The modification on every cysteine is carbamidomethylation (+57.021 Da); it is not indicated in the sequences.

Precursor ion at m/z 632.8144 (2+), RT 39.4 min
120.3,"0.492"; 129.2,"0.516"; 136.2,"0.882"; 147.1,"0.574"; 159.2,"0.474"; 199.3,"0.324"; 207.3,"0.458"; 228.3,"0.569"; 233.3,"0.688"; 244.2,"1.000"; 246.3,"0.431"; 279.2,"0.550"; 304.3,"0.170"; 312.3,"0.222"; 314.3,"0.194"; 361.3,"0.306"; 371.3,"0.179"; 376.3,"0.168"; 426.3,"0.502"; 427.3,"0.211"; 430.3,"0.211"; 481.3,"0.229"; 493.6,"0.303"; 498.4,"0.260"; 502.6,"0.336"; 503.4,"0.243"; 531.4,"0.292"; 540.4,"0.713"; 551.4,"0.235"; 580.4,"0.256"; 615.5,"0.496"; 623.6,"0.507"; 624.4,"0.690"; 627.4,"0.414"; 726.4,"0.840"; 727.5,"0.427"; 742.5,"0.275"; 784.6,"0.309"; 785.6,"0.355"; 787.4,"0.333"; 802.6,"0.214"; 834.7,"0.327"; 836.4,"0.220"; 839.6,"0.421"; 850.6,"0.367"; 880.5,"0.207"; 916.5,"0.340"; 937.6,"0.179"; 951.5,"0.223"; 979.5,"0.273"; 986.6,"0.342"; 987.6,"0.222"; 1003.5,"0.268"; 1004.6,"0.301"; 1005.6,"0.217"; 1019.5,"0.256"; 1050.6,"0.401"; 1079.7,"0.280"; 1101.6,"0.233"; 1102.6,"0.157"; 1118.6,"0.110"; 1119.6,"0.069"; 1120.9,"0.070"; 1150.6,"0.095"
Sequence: YDFIVEHDVK [99%]
Modifications: none; Calculated mass: 1263.6136 Da; Bonds covered: 9 of 9; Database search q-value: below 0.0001; Order not fixed by the main ion series: none
Fragment assignments: {"y6": 726.4, "y1": 147.1, "y2-H2O": 228.3, "b2": 279.2, "y1-H2O": 129.2, "p-H2O^2+": 623.6, "b3": 426.3, "immonium F": 120.3, "y2": 246.3, "y6 isotope": 727.5, "y7": 839.6, "y5": 627.4, "y8": 986.6, "y3": 361.3, "y4": 498.4, "b8": 1019.5, "y9^2+": 551.4, "y9": 1101.6, "y4-NH3": 481.3, "y8 isotope": 987.6, "y5^2+": 314.3, "y9 isotope": 1102.6, "b9": 1118.6, "b9 isotope": 1119.6}

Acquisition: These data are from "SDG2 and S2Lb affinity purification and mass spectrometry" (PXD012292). Material from Arabidopsis thaliana was analysed. The sample: material: seedlings; time: 10 days old. The proteins had been digested by trypsin. Tandem mass spectra were obtained on Orbitrap Fusion. Fragment masses are of low resolution, good to about 0.5 m/z.